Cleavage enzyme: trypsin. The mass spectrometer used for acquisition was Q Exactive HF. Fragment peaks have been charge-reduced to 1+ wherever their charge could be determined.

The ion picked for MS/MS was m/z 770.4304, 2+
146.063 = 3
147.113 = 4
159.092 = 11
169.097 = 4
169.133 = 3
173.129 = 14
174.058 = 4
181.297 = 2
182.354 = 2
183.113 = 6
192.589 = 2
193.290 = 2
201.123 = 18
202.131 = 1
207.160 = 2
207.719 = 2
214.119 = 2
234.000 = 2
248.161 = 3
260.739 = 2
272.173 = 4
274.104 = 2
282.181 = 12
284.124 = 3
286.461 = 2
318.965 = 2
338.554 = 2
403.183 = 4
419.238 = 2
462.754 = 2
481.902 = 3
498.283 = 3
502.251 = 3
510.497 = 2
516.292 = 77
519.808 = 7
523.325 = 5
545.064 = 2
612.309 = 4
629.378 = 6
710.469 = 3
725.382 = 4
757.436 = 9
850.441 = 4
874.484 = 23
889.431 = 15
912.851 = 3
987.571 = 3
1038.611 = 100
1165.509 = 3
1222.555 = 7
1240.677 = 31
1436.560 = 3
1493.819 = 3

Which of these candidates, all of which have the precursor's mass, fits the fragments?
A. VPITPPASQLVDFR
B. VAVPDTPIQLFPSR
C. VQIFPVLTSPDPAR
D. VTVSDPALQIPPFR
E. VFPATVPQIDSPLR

Candidate D: VTVSDPALQIPPFR.

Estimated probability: 99%
Labelled peaks: 419.238 [y3], 516.292 [y4], 629.378 [y5], 757.436 [y6], 1038.611 [y9], 519.808 [y9 2+], 1240.677 [y11], 201.123 [b2], 502.251 [b5], 498.283 [y4-H2O], 183.113 [b2-H2O], 282.181 [b3-H2O], 173.129 [a2], 169.097 [PA internal], 284.124 [DPA internal], 403.183 [TVSD internal], 523.325 [PALQI internal]